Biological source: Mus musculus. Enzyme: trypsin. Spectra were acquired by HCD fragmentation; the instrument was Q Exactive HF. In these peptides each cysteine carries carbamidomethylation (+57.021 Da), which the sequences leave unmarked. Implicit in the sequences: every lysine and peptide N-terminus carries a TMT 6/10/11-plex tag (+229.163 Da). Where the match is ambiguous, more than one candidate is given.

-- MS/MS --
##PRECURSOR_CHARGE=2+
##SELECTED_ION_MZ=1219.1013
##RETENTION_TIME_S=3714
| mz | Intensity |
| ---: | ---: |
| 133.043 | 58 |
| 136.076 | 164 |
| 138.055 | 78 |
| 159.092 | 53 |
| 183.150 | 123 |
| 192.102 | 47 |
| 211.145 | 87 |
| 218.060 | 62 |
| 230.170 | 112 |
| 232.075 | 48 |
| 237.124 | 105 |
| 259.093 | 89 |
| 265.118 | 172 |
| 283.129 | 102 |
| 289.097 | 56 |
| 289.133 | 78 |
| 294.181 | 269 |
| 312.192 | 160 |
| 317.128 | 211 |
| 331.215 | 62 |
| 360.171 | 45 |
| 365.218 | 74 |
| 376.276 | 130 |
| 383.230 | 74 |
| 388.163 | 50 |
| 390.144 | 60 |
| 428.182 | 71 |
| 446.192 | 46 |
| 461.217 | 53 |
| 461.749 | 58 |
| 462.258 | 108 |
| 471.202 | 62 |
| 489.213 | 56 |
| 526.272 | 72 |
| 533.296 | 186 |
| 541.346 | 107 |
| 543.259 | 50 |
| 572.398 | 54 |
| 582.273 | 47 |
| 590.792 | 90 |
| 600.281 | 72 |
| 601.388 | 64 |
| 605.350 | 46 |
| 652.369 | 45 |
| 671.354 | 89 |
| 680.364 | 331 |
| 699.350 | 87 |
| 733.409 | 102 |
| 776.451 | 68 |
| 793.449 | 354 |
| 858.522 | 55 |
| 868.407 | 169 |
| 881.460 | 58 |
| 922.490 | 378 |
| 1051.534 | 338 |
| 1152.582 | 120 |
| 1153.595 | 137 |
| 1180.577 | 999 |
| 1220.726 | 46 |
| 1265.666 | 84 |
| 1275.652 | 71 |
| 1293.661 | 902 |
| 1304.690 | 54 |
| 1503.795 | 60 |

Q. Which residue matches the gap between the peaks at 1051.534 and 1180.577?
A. The spacing comes out at 129.043. That corresponds to glutamate (E), residue mass 129.043.

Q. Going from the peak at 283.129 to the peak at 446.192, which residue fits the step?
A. Observed 163.063, residue mass 163.063, matched to tyrosine (Y).

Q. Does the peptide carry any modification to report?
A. No reportable modification.

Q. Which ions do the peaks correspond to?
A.
ion	m/z
y2+ +TY	283.129
y3+ +Y	446.192
b1+ +T	331.215
b2+ +M	462.258
b3+ +A	533.296
b4+ +F	680.364
b5+ +L	793.449
b6+ +E	922.490
b7+ +E	1051.534
b8+ +E	1180.577
b9+ +L	1293.661
b11+ +PI	1503.795
y2-H2O+	265.118
y3-H2O+	428.182
b9-H2O+	1275.652
a4+	652.369
a8+	1152.582
a9+	1265.666
LP-CO internal	183.150
LP internal	211.145
CG internal	218.060
AC internal	232.075
EE internal	259.093
ACG internal	289.097
PIT-H2O internal	294.181
PIT internal	312.192
CGV internal	317.128
PITA internal	383.230
ACGV internal	388.163
TACG internal	390.144
PITAC internal	543.259
PITACG internal	600.281
imm(C(cam))	133.043
imm(Y)	136.076
intact tag	230.170
a8+ isotope	1153.595

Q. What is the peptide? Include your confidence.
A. {"TMAFLEEELPITACGVYTY": "99%"}